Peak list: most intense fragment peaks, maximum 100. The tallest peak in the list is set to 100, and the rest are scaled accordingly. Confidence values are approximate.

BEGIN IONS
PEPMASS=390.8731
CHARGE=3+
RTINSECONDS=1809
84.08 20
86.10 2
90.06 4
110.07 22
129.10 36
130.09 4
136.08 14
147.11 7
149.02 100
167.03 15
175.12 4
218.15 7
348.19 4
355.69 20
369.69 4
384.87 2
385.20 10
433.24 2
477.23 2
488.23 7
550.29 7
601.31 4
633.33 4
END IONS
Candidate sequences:
#1 AMRELHSQKA (almost certain)
Mods: none; Formula: C48H83N17O15S; Error: -0.0 ppm; Explained intensity: 31%; Backbone bonds with an ion: 6 of 9; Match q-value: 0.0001; Protein: Peptidyl-tRNA hydrolase (pth, Q88PX8); Location: 185-194; Protein's organism: Pseudomonas putida; Measured neutral mass: 1169.597 Da
Matched peaks:
m/z 110.07: H immonium
m/z 84.08: K-NH3 immonium
m/z 385.20: precursor-NH3 3+
m/z 550.29: y9 2+
m/z 218.15: y2
m/z 488.23: b4
m/z 601.31: b5
m/z 90.06: y1
m/z 369.69: b6 2+
m/z 433.24: y4
m/z 477.23: b8 2+
m/z 384.87: precursor-H2O 3+
m/z 86.10: L/I immonium

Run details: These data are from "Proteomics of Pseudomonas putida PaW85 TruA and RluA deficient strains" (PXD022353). Source organism: Pseudomonas putida KT2440. Recorded for this sample: strain: PaW85 (KT2440 isogenic); material: whole cells; genotype: wild type; medium: M9 glucose + casamino acids; time: mid-log phase. The enzyme used for digestion was trypsin. Acquisition instrument: LTQ Orbitrap XL.